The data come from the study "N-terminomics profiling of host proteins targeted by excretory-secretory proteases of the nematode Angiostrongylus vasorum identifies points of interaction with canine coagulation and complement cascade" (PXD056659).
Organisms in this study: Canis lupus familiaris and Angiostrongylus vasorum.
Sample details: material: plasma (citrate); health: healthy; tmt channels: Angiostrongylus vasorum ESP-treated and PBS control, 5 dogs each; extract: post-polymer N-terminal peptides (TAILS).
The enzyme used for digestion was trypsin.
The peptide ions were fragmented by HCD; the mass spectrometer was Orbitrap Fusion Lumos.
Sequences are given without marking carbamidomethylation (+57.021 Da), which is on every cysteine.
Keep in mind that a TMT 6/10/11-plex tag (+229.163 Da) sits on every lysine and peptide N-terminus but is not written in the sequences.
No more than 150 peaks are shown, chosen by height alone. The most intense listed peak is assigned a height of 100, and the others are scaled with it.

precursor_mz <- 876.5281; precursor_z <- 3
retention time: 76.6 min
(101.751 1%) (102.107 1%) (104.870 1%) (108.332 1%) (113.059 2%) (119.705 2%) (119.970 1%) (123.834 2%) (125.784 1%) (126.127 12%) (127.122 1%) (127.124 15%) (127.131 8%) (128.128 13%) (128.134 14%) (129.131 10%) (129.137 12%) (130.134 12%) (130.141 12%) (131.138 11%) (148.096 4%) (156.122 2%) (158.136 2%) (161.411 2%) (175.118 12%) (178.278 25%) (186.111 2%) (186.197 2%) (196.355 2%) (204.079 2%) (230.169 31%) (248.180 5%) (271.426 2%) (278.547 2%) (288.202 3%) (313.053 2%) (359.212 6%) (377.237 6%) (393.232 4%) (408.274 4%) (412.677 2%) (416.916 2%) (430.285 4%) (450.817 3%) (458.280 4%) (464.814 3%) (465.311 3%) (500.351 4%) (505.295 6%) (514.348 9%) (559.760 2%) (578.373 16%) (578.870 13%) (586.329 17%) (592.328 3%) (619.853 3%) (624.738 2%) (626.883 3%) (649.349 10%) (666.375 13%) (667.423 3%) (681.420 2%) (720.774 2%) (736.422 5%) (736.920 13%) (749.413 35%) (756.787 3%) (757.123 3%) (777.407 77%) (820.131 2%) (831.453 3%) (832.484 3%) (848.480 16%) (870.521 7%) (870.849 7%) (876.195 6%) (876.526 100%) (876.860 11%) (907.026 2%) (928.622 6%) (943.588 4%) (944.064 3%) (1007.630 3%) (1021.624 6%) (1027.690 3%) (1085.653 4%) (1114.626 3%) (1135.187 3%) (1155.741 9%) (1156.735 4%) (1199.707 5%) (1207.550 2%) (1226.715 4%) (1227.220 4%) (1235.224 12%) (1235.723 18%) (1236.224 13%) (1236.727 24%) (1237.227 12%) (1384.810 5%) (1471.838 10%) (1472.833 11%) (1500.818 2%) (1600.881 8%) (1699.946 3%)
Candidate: EVKLVESGGDLVKPGGSLR
Match confidence: 0.50
Other contenders: EVKLVESGGDLVKPGGSIR, probability 0.50
Mass alone cannot separate the I and L versions.
Observed mass: 2626.562 Da
Peak identities (best match):
tag reporter	126.127
tag reporter	127.122
tag reporter	127.124
tag reporter	127.131
tag reporter	128.128
tag reporter	128.134
tag reporter	129.131
tag reporter	129.137
tag reporter	130.134
tag reporter	130.141
tag reporter	131.138
y1	175.118
intact tag	230.169
y2	288.202
b1	359.212
b3^2+	408.274
a2	430.285
b2	458.280
b4^2+	464.814
b5^2+	514.348
y9^2+	578.373
y9^2+ isotope	578.870
y6	586.329
y10-18^2+	626.883
y13^2+	736.422
b10^2+	736.920
y18^3+	757.123
precursor-18^3+	870.521
precursor-18^3+ isotope	870.849
precursor^3+	876.526
precursor^3+ isotope	876.860
y16^2+	907.026
b4	928.622
y7	943.588
b13^2+	1021.624
b5	1027.690
y17^2+	1085.653
y18^2+	1135.187
y9	1155.741
y9 isotope	1156.735
y12	1384.810
y13	1471.838
b10	1472.833
y14	1600.881
y15	1699.946